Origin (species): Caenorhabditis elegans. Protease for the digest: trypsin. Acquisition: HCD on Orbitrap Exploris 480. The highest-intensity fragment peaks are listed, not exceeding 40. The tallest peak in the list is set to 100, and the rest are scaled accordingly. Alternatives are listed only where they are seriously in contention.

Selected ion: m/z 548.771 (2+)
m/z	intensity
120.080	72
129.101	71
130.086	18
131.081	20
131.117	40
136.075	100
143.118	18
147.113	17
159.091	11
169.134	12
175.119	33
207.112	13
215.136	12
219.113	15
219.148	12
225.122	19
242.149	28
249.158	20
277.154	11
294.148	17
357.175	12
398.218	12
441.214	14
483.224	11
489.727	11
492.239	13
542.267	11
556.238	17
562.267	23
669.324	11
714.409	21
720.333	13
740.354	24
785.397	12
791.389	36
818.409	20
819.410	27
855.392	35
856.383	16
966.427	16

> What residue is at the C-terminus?
Lysine [K].

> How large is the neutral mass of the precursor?
Multiplying (m/z − 1.00728) by 2 gives a neutral mass of 1095.527 Da.

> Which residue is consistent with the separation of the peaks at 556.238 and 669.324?
The difference is 113.086, which corresponds to leucine or isoleucine (L/I), residue mass 113.084.

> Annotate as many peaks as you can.
* 120.080 = Imm-F
* 129.101 = y1-H2O+
* 130.086 = y1-NH3+
* 147.113 = y1+
* 225.122 = b2-NH3+
* 242.149 = b2+
* 294.148 = y2+
* 357.175 = b3+
* 441.214 = y3+
* 483.224 = y8-H2O++
* 492.239 = y4-CH4SO+
* 556.238 = y4+
* 669.324 = y5+
* 740.354 = y6+
* 785.397 = b7-H2O+
* 791.389 = y7-CH4SO+
* 855.392 = y7+
* 966.427 = y8-NH3+

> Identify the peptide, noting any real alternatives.
  LQDAIDFM[Oxidation]K - 0.99

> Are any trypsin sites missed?
Missed sites: 0.

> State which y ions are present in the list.
y1, y2, y3, y4, y5, y6 and y7.

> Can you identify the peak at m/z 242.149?
The peak at m/z 242.149 is b2+: the first 2 residues (LQ), charge 1+.

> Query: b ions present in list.
b2 and b3.